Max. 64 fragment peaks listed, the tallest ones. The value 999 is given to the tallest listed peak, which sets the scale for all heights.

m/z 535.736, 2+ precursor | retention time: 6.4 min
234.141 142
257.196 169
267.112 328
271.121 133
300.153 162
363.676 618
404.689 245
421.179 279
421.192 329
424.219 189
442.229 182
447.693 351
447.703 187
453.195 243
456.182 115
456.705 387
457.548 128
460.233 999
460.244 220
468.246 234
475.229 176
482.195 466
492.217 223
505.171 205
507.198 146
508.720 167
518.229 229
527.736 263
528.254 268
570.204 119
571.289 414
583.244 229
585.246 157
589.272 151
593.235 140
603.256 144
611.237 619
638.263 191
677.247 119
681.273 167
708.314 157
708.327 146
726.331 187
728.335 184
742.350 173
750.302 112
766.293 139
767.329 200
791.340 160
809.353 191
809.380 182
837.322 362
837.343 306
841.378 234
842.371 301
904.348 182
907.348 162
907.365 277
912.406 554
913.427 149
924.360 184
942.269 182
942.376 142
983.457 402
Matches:
  SAADHEPESK: 0.99
Mods: none; Formula: C43H67N13O19; Explained intensity: 38%; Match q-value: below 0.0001; Protein: Secernin-1 (SCRN1, Q12765); Protein's organism: Homo sapiens; Termini: one end was not made by the enzyme
Peak labels: 234.141 = y2, 363.676 = y6^2, 421.192 = y7^2, 442.229 = y4-H2O, 447.703 = y8-H2O^2, 456.705 = y8^2, 460.244 = y4, 482.195 = b5, 492.217 = y9^2, 583.244 = a6, 589.272 = y5, 593.235 = b6-H2O, 611.237 = b6, 708.327 = y6-H2O, 726.331 = y6, 837.343 = b8, 841.378 = y7, 912.406 = y8, 924.360 = b9, 983.457 = y9

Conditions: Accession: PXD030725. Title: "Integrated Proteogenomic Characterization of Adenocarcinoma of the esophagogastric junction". In terms of species, the sample is from Homo sapiens. Proteomic and phosphoproteomic profiling of esophagogastric junction adenocarcinoma tumors and paired normal adjacent tissues from patients. The design supports tumor versus normal adjacent tissue comparisons and comparison of proteomic subtypes among tumors. Conditions of this sample: material: esophagogastric junction tissue. Digestion enzyme: trypsin. Measurements were performed with autoflex as the instrument.